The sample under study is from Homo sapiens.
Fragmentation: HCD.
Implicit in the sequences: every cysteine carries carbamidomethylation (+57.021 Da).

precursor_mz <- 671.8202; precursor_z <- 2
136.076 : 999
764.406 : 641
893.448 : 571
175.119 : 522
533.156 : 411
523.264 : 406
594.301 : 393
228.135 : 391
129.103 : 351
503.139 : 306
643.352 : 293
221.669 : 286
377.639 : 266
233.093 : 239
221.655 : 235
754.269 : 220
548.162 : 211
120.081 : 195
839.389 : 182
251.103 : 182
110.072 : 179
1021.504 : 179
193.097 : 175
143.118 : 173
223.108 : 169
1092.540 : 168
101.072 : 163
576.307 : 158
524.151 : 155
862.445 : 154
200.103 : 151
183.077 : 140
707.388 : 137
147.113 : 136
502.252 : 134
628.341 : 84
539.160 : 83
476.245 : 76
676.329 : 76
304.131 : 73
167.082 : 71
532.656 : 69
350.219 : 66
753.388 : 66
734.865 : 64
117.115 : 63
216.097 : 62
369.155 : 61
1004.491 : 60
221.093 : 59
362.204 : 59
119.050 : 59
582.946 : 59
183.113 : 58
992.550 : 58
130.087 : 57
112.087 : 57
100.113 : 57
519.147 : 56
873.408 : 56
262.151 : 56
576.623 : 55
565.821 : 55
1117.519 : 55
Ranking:
1. YSAQEGLAGYQR [confident]
Modified residues: none
Formula: C58H87N17O20
Theoretical neutral mass: 1341.6313 Da
Error: -4.1 ppm
Matched intensity: 48%
Source protein: Tensin-1 (TNS1, Q9HBL0)
Peak identities:
| m/z | ion |
|---|---|
| 101.072 | Q immonium |
| 112.087 | R-NH3 immonium |
| 136.076 | Y immonium |
| 175.119 | y1 |
| 193.097 | internal-GY-CO |
| 200.103 | internal-AQ |
| 221.093 | internal-GY |
| 223.108 | a2 |
| 233.093 | b2-H2O |
| 251.103 | b2 |
| 304.131 | b3-H2O |
| 502.252 | y9-H2O++ |
| 523.264 | y4 |
| 594.301 | y5 |
| 707.388 | y6 |
| 764.406 | y7 |
| 893.448 | y8 |
| 1004.491 | y9-NH3 |
| 1021.504 | y9 |
| 1092.540 | y10 |